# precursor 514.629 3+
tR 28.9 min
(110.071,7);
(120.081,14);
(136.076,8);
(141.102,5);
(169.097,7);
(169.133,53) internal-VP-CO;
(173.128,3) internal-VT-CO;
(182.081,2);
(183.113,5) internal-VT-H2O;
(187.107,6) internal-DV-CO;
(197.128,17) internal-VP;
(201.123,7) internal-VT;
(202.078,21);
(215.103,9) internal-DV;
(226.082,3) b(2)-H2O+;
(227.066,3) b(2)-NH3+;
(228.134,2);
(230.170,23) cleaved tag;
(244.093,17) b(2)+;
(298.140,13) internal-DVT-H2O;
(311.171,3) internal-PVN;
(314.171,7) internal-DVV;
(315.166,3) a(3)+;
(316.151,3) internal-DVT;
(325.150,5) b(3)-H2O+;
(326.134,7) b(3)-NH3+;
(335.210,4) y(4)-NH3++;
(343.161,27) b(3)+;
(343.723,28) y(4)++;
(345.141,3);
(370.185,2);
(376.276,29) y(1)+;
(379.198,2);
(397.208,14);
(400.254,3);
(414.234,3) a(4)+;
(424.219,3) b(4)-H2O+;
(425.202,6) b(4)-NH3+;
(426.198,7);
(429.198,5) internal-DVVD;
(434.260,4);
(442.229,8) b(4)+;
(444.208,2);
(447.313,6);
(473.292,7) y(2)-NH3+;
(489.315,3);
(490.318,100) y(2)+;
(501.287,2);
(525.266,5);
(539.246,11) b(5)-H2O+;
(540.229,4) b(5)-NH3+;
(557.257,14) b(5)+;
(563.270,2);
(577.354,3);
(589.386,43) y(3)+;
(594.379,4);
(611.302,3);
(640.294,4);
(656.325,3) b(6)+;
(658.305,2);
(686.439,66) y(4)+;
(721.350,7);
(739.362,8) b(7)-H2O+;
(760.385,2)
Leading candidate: QDVVDVTVPVNK(tmt)
Certainty: 0.99
Runners-up: none found
Modifications: a TMT 6/10/11-plex tag on K12; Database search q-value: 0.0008; Residues whose order the peaks leave open: Q1-D2, T7-V8

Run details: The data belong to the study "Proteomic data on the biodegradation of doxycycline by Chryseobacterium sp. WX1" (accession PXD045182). The sample is from Chryseobacterium sp. P567. Conditions of this sample: strain: WX1; material: cells; time: 24 h; medium: doxycycline degradation medium. Protease for the digest: trypsin. Instrument: Orbitrap Exploris 480; fragmentation: HCD.